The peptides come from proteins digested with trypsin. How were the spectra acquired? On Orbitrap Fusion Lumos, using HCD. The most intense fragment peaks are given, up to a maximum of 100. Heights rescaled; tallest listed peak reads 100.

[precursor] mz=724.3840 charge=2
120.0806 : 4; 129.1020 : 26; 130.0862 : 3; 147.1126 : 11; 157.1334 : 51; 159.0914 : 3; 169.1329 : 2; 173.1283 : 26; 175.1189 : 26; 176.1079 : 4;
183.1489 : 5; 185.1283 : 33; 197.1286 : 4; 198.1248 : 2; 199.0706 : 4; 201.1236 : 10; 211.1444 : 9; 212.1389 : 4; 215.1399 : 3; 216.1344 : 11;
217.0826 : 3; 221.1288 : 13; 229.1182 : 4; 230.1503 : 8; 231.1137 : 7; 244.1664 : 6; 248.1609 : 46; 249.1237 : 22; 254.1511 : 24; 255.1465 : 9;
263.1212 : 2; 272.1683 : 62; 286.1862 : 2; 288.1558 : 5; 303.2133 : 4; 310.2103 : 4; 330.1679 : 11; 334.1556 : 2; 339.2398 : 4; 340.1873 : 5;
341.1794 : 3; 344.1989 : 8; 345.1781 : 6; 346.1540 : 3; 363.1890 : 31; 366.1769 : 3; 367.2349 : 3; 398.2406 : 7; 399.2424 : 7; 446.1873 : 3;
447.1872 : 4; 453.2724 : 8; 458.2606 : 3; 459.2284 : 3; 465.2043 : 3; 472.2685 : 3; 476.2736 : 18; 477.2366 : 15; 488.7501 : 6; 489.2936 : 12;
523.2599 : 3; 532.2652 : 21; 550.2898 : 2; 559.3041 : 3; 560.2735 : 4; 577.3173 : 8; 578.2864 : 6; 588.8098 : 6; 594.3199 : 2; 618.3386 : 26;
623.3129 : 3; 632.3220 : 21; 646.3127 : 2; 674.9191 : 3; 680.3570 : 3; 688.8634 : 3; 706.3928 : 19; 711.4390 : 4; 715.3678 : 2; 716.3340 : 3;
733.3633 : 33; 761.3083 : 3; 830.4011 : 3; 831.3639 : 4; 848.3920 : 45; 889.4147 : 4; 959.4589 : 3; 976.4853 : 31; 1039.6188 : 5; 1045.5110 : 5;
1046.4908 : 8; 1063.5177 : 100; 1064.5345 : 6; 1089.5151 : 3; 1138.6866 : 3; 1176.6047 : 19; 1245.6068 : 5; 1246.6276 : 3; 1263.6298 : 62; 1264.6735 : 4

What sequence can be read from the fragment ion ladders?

Given a precursor m/z of 724.3840 and a charge of 2+, the neutral mass equals 1446.753 Da.

y fragments, read from the C-terminus, starting with one water and one proton (19.018):
y1 175.1189: +156.1011 = R
y2 303.2133: +128.0944 = K
y3 489.2936: +186.0803 = W
y4 618.3386: +129.0450 = E
y5 733.3633: +115.0247 = D
y6 848.3920: +115.0287 = D
y7 976.4853: +128.0933 = K
y8 1063.5177: +87.0324 = S
y9 1176.6047: +113.0870 = L/I
y10 1263.6298: +87.0251 = S
Difference between MH+ and the last y ion: 184.13 = a gap that may be A + L/I (this step gives no order)

We read the b series from the N-terminus, starting from a proton (1.007):
b2 185.1283: +184.1210 = a gap that may be A + L/I (this step gives no order)
b(n) 959.4589: +774.3306 = a gap, left open
Gap from the last b ion to MH+ - H2O: 470.29 = a gap, left open

What the steps support is [gap 184.1210]SLSKDDEWKR; they leave the rest open. L stands for leucine or isoleucine, which have the same mass.

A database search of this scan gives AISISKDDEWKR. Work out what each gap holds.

- AI: calculated 184.121, observed 184.1210
Total: 1446.747 Da calculated, 1446.753 Da from the precursor.

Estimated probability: 0.99
Matched peaks:
y1 175.12
y2 303.21
y3 489.29
y4 618.34
y5 733.36
y6 848.39
y7 976.49
y7++ 488.75
y8 1063.52
y8++ 532.27
y9 1176.60
y9++ 588.81
y10 1263.63
y10++ 632.32
y11++ 688.86
b2 185.13
b9 959.46
y2-NH3 286.19
y5-NH3 716.33
y6-NH3 831.36
y8-H2O 1045.51
y8-NH3 1046.49
y8-H2O++ 523.26
y10-H2O 1245.61
y10-H2O++ 623.31
y11-NH3++ 680.36
b3-H2O 254.15
b4-H2O 367.23
a2 157.13
a3 244.17
parent-H2O++ 715.37
int(IS-CO) 173.13
int(SK-H2O) 198.12
int(IS) 201.12
int(SK) 216.13
int(SIS) 288.16
int(SKDD) 446.19
imm. W 159.09